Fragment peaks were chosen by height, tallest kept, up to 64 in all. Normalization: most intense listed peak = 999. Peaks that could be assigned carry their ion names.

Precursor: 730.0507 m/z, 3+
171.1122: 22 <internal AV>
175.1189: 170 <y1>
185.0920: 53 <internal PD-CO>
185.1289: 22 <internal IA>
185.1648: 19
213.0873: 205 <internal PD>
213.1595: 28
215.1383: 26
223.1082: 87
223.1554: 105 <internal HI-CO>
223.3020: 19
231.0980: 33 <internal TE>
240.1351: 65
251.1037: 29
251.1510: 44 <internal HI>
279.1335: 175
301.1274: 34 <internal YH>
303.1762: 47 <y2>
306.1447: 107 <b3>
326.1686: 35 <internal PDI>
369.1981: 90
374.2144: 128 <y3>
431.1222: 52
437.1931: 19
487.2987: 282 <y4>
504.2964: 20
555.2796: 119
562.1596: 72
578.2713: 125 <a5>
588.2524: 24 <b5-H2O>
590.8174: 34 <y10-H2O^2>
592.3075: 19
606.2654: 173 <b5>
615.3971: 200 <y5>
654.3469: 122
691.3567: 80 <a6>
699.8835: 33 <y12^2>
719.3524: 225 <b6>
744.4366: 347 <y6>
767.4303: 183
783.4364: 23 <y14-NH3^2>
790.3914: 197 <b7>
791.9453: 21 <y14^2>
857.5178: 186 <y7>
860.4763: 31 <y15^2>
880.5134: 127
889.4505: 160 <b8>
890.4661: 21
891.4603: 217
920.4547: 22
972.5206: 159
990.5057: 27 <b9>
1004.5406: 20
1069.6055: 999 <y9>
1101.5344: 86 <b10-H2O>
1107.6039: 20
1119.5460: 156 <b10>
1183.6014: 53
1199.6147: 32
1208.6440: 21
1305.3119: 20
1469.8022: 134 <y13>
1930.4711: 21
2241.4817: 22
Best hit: TGFYHIAVTEPDIEKLAQR
Probability: 0.99
Modifications: none; Elemental formula: C99H154N26O30; Calculated mass: 2187.1324 Da; Error: -1.0 ppm; Intensity explained: 71%; Backbone bonds with an ion: 15 of 18; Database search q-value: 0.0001; From protein: Putative glyoxalase/bleomycin resistance domain protein (NVIE_024660, A0A060HNJ5); Location: 98-116; Species: Nitrososphaera viennensis; Order taken from the database: T1-F3, P11-D12

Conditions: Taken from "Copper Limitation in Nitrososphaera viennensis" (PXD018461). In terms of species, the sample is from Nitrososphaera viennensis EN76. Enzyme: trypsin. Instrument of acquisition: Q Exactive Plus. Peaks come from MaxQuant's processed lists, in which most multiply charged fragments are given as 1+.